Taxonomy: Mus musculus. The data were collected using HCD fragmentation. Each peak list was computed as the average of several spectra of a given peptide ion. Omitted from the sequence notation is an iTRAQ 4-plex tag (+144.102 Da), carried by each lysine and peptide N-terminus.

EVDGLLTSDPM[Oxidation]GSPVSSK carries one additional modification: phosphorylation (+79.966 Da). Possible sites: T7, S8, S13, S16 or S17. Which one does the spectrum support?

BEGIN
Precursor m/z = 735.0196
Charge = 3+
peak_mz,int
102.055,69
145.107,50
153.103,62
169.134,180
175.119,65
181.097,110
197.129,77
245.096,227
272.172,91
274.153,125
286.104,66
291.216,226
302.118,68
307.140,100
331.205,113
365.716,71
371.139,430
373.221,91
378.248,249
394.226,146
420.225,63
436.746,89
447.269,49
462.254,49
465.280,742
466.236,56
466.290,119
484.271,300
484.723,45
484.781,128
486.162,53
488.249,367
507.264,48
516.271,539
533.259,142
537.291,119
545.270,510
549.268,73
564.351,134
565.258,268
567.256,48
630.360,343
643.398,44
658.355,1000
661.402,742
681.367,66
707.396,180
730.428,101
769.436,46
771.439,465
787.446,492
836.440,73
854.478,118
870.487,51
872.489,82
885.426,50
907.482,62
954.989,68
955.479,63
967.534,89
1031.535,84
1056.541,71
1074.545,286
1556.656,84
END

site: S13 | peptide: EVDGLLTSDPM[Oxidation]GS[Phospho]PVSSK. It is S13, and not S16, that fits y3 at 465.280, y4 at 564.351 and y5 at 661.402. y2 at 378.248, y3 at 465.280 and y5 at 661.402 can be explained by S13 but not by S17. The modification must be on S13, not on S8, to fit y9^2 at 565.258, y7 at 885.426 and b9 at 1074.545.

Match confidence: firm, 99%
Peaks accounted for: 658.355: b5, 465.280: y3, 661.402: y5, 516.271: y9-98^2, 545.270: b4, 787.446: y7-98, 771.439: b6, 488.249: b3, 630.360: a5, 1074.545: b9, 565.258: y9^2, 378.248: y2, 245.096: int PM[Oxidation], 291.216: y1, 169.134: int PV-28, 394.226: y7-98^2, 533.259: y9-64^2, 564.351: y4, 274.153: b1, 466.290: y3 iso1, 854.478: b7-18, 331.205: y5^2, 730.428: y6-98, 373.221: b2, 1031.535: y9-98, 872.489: b7, 197.129: int PV, 1056.541: b9-18, 365.716: y6-98^2, 102.055: imm E, 302.118: int PM[Oxidation]G, 885.426: y7, 145.107: intact tag, 447.269: y3-18, 643.398: y5-18